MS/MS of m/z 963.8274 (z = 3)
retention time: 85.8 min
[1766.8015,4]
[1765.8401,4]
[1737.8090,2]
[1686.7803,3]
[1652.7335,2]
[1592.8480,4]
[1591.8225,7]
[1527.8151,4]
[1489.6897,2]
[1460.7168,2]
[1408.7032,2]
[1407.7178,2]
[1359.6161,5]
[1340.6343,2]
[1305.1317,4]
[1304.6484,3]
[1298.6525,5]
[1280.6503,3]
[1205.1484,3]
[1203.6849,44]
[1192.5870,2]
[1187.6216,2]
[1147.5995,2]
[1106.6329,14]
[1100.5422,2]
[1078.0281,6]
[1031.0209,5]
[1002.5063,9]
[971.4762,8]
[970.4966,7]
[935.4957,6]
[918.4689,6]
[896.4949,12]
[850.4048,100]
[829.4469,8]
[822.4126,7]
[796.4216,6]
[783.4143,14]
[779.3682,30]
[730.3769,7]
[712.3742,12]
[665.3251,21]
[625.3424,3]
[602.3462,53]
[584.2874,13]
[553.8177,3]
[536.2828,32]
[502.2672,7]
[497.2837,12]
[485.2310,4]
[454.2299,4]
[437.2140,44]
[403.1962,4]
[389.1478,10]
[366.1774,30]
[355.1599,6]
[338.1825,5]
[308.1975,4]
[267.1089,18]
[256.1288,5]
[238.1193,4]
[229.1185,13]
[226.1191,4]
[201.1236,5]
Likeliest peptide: VEVPGTFVGPPSMPSGM[Oxidation]PPLLASQPQPR [90%]
Mods: oxidation on M17 | Chemical formula: C129H205N33O38S2 | Calculated monoisotopic mass: 2888.4565 Da | Precursor error: +1.3 ppm | Explained intensity: 40% | Protein match: Sal-like protein 4 (Sall4, Q8BX22) | Protein positions: 847-874 | Taxon: Mus musculus | Precursor neutral mass: 2888.460 Da | Order not fixed by the main ion series: V1-E2, V3-F7, P10-M13, P14-M17, P19-L20, P25-R28
Matched peaks: 497.2837 [y(4)], 625.3424 [y(5) +Q], 712.3742 [y(6) +S], 783.4143 [y(7) +A], 896.4949 [y(8) +L], 1106.6329 [y(10) +PL], 553.8177 [y(10)^2], 1203.6849 [y(11) +P], 602.3462 [y(11)^2], 1591.8225 [y(15)], 796.4216 [y(15)^2], 1002.5063 [y(19)^2], 1031.0209 [y(20)^2 +G], 229.1185 [b(2) +VE], 730.3769 [b(7)], 829.4469 [b(8) +V], 1298.6525 [b(13)], 1686.7803 [b(17)], 1765.8401 [b(18)-18], 201.1236 [a(2)], 238.1193 [internal PGT-18], 256.1288 [internal PGT], 308.1975 [internal PPL], 389.1478 [internal PSGM[Oxidation]], 403.1962 [internal PGTF], 502.2672 [internal PGTFV]

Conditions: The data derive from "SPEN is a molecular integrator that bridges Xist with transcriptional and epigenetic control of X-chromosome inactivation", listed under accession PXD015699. The biological material was derived from Mus musculus. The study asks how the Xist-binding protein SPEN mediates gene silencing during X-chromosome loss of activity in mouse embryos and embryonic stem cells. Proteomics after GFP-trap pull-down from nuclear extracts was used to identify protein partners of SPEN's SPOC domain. Experimental condition: material: nuclear extract; extract: GFP-trap immunoprecipitate. The protein sample was treated with trypsin for digestion. Mass spectrometer: Q Exactive HF-X. Fragmentation method: HCD.